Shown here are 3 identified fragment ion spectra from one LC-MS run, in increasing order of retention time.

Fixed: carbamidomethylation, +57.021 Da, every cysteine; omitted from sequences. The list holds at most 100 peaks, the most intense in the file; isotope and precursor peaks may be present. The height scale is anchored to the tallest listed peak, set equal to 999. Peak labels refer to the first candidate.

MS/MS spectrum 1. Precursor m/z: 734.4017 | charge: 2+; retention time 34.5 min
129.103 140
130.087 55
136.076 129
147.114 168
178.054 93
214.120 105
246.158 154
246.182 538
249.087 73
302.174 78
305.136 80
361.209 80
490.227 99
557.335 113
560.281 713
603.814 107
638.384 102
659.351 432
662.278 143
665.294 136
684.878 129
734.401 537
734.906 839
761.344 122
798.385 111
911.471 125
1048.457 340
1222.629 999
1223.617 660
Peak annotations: 147.114 [y1 +K]; 246.182 [y2 +V]; 361.209 [y3 +D]; 557.335 [y5 +PV]; 684.878 [y12 2+]; 214.120 [b2 +VN]; 798.385 [b7]; 911.471 [b8 +I]; 1222.629 [b11 +PVD]; 129.103 [y1-H2O]; 130.087 [y1-NH3]; 734.401 [precursor 2+]; 734.906 [precursor 2+ isotope]
Sequence: VNEQGNRIPVDVK (99%)

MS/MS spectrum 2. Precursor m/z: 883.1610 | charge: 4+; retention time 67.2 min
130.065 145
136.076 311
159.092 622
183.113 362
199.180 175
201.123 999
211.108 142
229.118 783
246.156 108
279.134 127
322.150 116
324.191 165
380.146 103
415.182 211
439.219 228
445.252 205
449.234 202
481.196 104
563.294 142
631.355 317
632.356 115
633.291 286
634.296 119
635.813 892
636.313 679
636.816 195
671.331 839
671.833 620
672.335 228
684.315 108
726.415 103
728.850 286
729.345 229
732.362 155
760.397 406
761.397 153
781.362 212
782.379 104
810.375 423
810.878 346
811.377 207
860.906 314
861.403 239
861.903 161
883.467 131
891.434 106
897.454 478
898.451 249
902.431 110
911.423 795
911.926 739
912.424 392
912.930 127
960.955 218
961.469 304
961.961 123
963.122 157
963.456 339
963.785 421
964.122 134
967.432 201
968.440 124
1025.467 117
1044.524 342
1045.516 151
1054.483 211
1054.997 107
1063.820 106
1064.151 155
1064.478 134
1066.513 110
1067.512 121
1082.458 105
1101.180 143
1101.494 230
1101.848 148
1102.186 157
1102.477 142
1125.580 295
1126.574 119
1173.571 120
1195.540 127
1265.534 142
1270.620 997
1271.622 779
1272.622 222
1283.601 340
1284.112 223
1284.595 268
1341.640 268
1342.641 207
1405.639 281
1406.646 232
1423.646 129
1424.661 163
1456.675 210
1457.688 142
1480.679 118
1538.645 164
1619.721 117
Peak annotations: 246.156 [y2 +AR]; 445.252 [y4 +AQ]; 631.355 [y6 +SV]; 760.397 [y7 +E]; 897.454 [y8 +H]; 449.234 [y8 2+]; 1044.524 [y9 +F]; 1173.571 [y10 +E]; 1270.620 [y11 +P]; 635.813 [y11 2+]; 1341.640 [y12 +A]; 671.331 [y12 2+]; 1456.675 [y13 +D]; 728.850 [y13 2+]; 1619.721 [y14 +Y]; 810.375 [y14 2+]; 860.906 [y15 2+ +T]; 911.423 [y16 2+ +T]; 960.955 [y17 2+ +V]; 1283.601 [y22 2+]; 963.122 [y25 3+ +PSH]; 1101.180 [y29 3+]; 229.118 [b2 +EV]; 1423.646 [b13]; 902.431 [y16-H2O 2+]; 211.108 [b2-H2O]; 324.191 [b3-H2O]; 439.219 [b4-H2O]; 1405.639 [b13-H2O]; 201.123 [a2]; 322.150 [internal PSH]; 380.146 [internal TYD]; 415.182 [internal LDAD]; 481.196 [internal TTYD]; 136.076 [immonium Y]; 159.092 [immonium W]; 632.356 [y6 isotope]; 636.313 [y11 2+ isotope]; 636.816 [y11 2+ 2nd isotope]; 671.833 [y12 2+ isotope]; 672.335 [y12 2+ 2nd isotope]; 729.345 [y13 2+ isotope]; 761.397 [y7 isotope]; 810.878 [y14 2+ isotope]; 811.377 [y14 2+ 2nd isotope]; 861.403 [y15 2+ isotope]; 861.903 [y15 2+ 2nd isotope]; 898.451 [y8 isotope]; 911.926 [y16 2+ isotope]; 912.424 [y16 2+ 2nd isotope]; 912.930 [y16 2+ 3rd isotope]; 963.456 [y25 3+ isotope]; 963.785 [y25 3+ 2nd isotope]; 964.122 [y25 3+ 3rd isotope]; 1271.622 [y11 isotope]; 1272.622 [y11 2nd isotope]; 1284.112 [y22 2+ isotope]; 1342.641 [y12 isotope]; 1406.646 [b13-H2O isotope]; 1424.661 [b13 isotope]; 1457.688 [y13 isotope]
Sequence: EVLDADPSHPYAQWVTTYDAPEFHESVAQAR (99%)

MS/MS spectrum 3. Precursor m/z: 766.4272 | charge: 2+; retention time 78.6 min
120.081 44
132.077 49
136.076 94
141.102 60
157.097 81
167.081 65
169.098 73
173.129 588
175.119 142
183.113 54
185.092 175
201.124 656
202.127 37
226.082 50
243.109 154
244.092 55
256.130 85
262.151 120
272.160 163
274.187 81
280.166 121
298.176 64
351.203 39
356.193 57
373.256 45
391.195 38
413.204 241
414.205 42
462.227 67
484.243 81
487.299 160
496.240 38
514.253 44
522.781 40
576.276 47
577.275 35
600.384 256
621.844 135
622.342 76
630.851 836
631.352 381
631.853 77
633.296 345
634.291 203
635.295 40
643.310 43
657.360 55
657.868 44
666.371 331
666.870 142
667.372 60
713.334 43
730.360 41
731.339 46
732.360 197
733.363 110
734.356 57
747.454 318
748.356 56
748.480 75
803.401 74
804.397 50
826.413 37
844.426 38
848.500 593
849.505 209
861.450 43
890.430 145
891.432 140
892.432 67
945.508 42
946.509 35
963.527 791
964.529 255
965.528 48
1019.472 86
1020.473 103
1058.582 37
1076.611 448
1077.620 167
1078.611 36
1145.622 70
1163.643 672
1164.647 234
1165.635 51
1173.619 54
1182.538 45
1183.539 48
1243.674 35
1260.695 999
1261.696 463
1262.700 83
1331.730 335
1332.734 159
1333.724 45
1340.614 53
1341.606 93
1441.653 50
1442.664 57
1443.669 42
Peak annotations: 175.119 [y1 +R]; 274.187 [y2 +V]; 373.256 [y3 +V]; 487.299 [y4 +N]; 600.384 [y5 +L]; 747.454 [y6 +F]; 848.500 [y7 +T]; 963.527 [y8 +D]; 1076.611 [y9 +L]; 1163.643 [y10 +S]; 1260.695 [y11 +P]; 630.851 [y11 2+]; 1331.730 [y12 +A]; 666.371 [y12 2+]; 201.124 [b2 +TV]; 272.160 [b3 +A]; 945.508 [y8-H2O]; 1145.622 [y10-H2O]; 1243.674 [y11-NH3]; 621.844 [y11-H2O 2+]; 657.360 [y12-H2O 2+]; 183.113 [b2-H2O]; 351.203 [b4-H2O]; 173.129 [a2]; 141.102 [internal AP-CO]; 157.097 [internal PS-CO]; 167.081 [internal PS-H2O]; 169.098 [internal AP]; 185.092 [internal PS]; 256.130 [internal APS]; 280.166 [internal PSL-H2O]; 298.176 [internal PSL]; 413.204 [internal PSLD]; 514.253 [internal PSLDT]; 120.081 [immonium F]; 202.127 [b2 isotope]; 414.205 [internal PSLD isotope]; 622.342 [y11-H2O 2+ isotope]; 631.352 [y11 2+ isotope]; 631.853 [y11 2+ 2nd isotope]; 666.870 [y12 2+ isotope]; 667.372 [y12 2+ 2nd isotope]; 849.505 [y7 isotope]; 946.509 [y8-H2O isotope]; 964.529 [y8 isotope]; 965.528 [y8 2nd isotope]; 1077.620 [y9 isotope]; 1164.647 [y10 isotope]; 1261.696 [y11 isotope]; 1262.700 [y11 2nd isotope]; 1332.734 [y12 isotope]
Sequence: TVAPSLDTFLNVVR (99%)

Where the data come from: Enzyme used for proteolysis: trypsin. Spectra were recorded on Q Exactive using HCD fragmentation.